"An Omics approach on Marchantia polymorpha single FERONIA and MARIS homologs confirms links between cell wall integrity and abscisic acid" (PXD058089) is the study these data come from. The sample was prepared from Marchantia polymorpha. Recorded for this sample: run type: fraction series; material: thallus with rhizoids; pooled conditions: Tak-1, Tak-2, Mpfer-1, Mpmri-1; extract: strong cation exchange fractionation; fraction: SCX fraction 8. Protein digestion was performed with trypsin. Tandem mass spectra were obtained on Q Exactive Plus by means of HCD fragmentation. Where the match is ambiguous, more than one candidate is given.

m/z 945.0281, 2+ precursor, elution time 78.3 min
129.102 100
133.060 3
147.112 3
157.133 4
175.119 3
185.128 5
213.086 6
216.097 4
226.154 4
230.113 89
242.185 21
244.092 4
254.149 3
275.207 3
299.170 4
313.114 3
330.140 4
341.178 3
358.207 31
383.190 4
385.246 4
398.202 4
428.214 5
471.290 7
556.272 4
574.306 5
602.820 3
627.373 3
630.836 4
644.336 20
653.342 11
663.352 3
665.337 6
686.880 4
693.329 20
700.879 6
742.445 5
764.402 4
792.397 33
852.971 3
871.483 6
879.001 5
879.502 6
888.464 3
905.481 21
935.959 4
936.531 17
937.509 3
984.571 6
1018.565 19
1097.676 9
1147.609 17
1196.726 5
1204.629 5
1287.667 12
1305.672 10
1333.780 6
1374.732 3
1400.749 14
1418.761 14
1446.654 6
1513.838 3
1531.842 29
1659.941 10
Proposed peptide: ALNEQHVLLEGTLLKPN
P(correct): 99%
Mods: none | Mass error: -0.1 ppm | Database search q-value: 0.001 | Neutral mass: 1888.042 Da | Termini: one end was not made by the enzyme | Order taken from the database: A1-L2
Annotated peaks:
  133.060 y1
  157.133 a2
  185.128 b2
  213.086 y2-NH3
  216.097 int(NE-CO)
  226.154 int(KP)
  230.113 y2
  242.185 int(LK)
  244.092 int(NE)
  299.170 b3
  341.178 y3-NH3
  358.207 y3
  385.246 int(GTLL)
  428.214 b4
  471.290 y4
  556.272 b5
  574.306 b10(2+)
  602.820 b11(2+)
  644.336 b12-H2O(2+)
  653.342 b12(2+)
  665.337 a6
  693.329 b6
  700.879 b13-H2O(2+)
  742.445 y7
  764.402 a7
  792.397 b7
  852.971 y15(2+)
  871.483 y8
  879.001 b16(2+)
  879.502 b16(2+) isotope
  888.464 b8-NH3
  905.481 b8
  984.571 y9
  1018.565 b9
  1147.609 b10
  1196.726 y11
  1204.629 b11
  1287.667 b12-H2O
  1305.672 b12
  1333.780 y12
  1400.749 b13-H2O
  1418.761 b13
  1513.838 b14-H2O
  1531.842 b14
  1659.941 b15